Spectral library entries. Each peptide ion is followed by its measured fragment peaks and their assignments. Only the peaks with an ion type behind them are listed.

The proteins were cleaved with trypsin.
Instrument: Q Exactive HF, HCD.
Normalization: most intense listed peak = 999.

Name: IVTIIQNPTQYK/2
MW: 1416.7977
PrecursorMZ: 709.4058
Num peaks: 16
185.165 999 a2
213.160 632 b2
296.197 395 b3-18
310.176 144 y2
314.207 410 b3
409.281 267 b4-18
421.208 97 y3-17
427.292 146 b4
636.335 479 y5
700.401 184 parent-18(2+)
750.379 410 y6
861.411 227 y7-17
878.438 417 y7
991.520 915 y8
1104.606 238 y9
1205.653 757 y10
Probability correct: 99%

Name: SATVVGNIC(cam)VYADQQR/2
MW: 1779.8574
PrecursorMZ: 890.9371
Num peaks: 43
159.077 46 b2
173.128 52 int(TV-28)
175.119 57 y1
183.113 23 int(TV-18)
201.123 84 int(TV)
242.113 384 b3-18
260.124 312 b3
271.140 55 int(VGN)
282.181 29 int(TVV-18)
300.192 27 int(TVV)
303.177 63 y2
331.197 73 a4
341.182 602 b4-18
359.192 350 b4
384.225 31 int(VGNI)
430.267 70 a5
431.236 221 y3
440.250 149 b5-18
458.261 122 b5
497.273 71 b6-18
515.283 29 b6
546.263 160 y4
611.313 27 b7-18
612.299 105 b7-17
617.300 233 y5
629.325 39 b7
711.844 28 y12(2+)
724.401 53 b8-18
725.383 88 b8-17
742.409 100 b8
780.364 486 y6
879.432 201 y7
882.427 28 parent-17(2+)
1022.436 27 y8-17
1039.462 897 y8
1152.546 248 y9
1249.557 31 y10-17
1266.588 244 y10
1306.584 66 y11-17
1323.611 999 y11
1422.678 405 y12
1521.743 23 y13
1522.744 24 y13+i
Probability correct: 99%

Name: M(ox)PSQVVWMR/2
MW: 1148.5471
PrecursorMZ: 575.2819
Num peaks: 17
158.092 187 y1-17
175.119 999 y1
181.097 510 b2-64
245.096 427 b2
306.159 220 y2
442.176 101 b4-18
492.239 843 y3
501.764 188 y8(2+)
543.281 766 parent-64(2+)
566.274 172 parent-18(2+)
591.307 870 y4
690.375 523 y5
801.411 109 y6-17
818.434 441 y6
887.452 255 y7-18
905.465 574 y7
1002.517 254 y8
Probability correct: 99%

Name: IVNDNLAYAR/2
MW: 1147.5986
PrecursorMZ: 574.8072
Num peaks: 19
175.119 83 y1
185.165 691 a2
213.159 207 b2
214.118 35 int(VN)
230.077 52 int(ND)
246.155 41 y2
344.121 52 int(NDN)
409.218 94 y3
442.228 27 b4
457.204 30 int(NDNL)
480.256 216 y4
539.245 34 b5-17
593.340 87 y5
707.384 203 y6
822.410 189 y7
919.425 87 y8-17
936.453 999 y8
1018.492 25 y9-17
1035.528 126 y9
Probability correct: 99%

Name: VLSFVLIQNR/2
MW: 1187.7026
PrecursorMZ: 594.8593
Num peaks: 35
175.119 52 y1
185.165 599 a2
201.123 36 int(LS)
207.113 102 int(SF-28)
213.160 370 b2
219.149 31 int(FV-28)
235.107 116 int(SF)
247.144 25 int(FV)
272.135 17 y2-17
282.181 109 b3-18
289.162 65 y2
300.191 109 b3
316.166 41 int(SFV-18)
330.181 42 int(LSF-18)
334.176 122 int(SFV)
348.191 22 int(LSF)
400.194 25 y3-17
417.220 176 y3
419.265 56 a4
429.250 101 b4-18
447.260 99 b4
513.278 18 y4-17
518.332 22 a5
528.318 33 b5-18
530.305 349 y4
546.328 43 b5
585.852 17 parent-18(2+)
626.364 18 y5-17
643.388 667 y5
742.457 392 y6
889.525 224 y7
958.548 26 y8-18
959.533 35 y8-17
976.557 999 y8
1089.639 49 y9
Probability correct: 99%

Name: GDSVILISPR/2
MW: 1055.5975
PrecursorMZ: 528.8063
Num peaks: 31
159.113 71 int(SV-28)
173.056 51 b2
175.071 49 int(DS-28)
175.119 109 y1
185.165 61 int(VI-28)
187.107 51 int(SV)
199.180 54 int(IL-28)
203.066 30 int(DS)
213.160 25 int(VI)
227.175 47 int(IL)
242.077 206 b3-18
255.145 88 y2-17
260.088 224 b3
272.171 98 y2
282.181 61 int(SVI-18)
300.192 59 int(SVI)
331.162 82 a4
341.146 290 b4-18
342.176 52 y3-17
359.156 158 b4
359.204 400 y3
413.275 25 int(SVIL)
444.244 54 a5
454.229 102 b5-18
472.240 73 b5
472.288 534 y4
567.316 26 b6-18
585.372 837 y5
698.456 999 y6
797.521 64 y7
884.554 53 y8
Probability correct: 99%